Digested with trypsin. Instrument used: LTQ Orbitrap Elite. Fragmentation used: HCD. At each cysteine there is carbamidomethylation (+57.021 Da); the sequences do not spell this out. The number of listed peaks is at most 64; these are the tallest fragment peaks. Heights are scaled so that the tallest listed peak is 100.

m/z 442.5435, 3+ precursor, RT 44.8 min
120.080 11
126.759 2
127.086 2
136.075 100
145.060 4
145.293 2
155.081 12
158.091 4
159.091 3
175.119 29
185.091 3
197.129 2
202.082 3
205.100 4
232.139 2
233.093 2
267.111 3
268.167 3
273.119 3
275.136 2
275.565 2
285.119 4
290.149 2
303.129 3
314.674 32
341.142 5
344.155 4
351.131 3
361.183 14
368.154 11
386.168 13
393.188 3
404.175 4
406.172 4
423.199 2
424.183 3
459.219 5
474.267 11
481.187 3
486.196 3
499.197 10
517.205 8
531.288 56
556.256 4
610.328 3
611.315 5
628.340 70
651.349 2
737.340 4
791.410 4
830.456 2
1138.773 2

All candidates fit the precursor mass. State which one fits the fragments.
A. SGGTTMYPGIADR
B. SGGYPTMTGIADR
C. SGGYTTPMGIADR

A = SGGTTMYPGIADR.

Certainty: 0.99
Fragment annotation:
y1: 175.119
y2: 290.149
y3: 361.183
y4: 474.267
y5: 531.288
y6: 628.340
y6^2+: 314.674
y7: 791.410
b2: 145.060
b3: 202.082
b4: 303.129
b5: 404.175
y1-NH3: 158.091
y2-NH3: 273.119
y3-NH3: 344.155
y6-H2O: 610.328
y6-NH3: 611.315
b4-H2O: 285.119
b5-H2O: 386.168
b6-H2O: 517.205
a4: 275.136
internal PG-CO: 127.086
internal PG: 155.081
internal TM-CO: 205.100
internal TM: 233.093
internal PGI: 268.167
immonium Y: 136.075